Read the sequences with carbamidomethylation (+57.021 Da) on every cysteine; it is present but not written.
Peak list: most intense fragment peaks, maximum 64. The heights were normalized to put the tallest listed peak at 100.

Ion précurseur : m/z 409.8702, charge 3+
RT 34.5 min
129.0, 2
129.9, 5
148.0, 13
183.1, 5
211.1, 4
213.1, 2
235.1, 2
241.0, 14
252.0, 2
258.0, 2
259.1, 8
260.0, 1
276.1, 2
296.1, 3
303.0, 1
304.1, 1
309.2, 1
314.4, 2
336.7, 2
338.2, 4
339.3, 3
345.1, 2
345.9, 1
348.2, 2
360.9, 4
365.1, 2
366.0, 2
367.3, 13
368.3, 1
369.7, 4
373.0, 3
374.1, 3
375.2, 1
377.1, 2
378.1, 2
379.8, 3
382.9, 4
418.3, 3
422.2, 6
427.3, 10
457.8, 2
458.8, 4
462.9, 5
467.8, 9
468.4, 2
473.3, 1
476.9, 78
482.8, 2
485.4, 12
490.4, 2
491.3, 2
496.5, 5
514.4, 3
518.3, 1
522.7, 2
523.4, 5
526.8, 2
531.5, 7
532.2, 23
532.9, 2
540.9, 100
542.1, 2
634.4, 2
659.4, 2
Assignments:
148.0 → y1 +E
422.2 → b4
369.7 → b7++ +KST
427.3 → b8++ +D
476.9 → b9++ +V
540.9 → b10++ +Q
467.8 → b9-H2O++
Candidate: NHGIKSTDVQE (0.99)
Modifications: none
Calculated mass: 1226.5891 Da
Share of listed intensity explained: 52%
Cleavages seen: 5 of 10
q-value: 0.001
From protein: Adenosine kinase (ado1, P78825)
Position in protein: 225-235
Species: Schizosaccharomyces pombe
Measured neutral mass: 1226.589 Da
Order taken from the database: N1-I4, K5-T7

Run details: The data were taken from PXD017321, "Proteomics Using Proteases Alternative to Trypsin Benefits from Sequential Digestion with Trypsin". Material from Schizosaccharomyces pombe OY26 was analysed. Sample conditions: strain: oy26; material: whole cell lysate; extract: in-gel digest with GluC. The protein sample was treated with Glu-C for digestion. Fragmentation: CID; instrument: LTQ Orbitrap Elite. Fragment masses are of low resolution, good to about 0.5 m/z.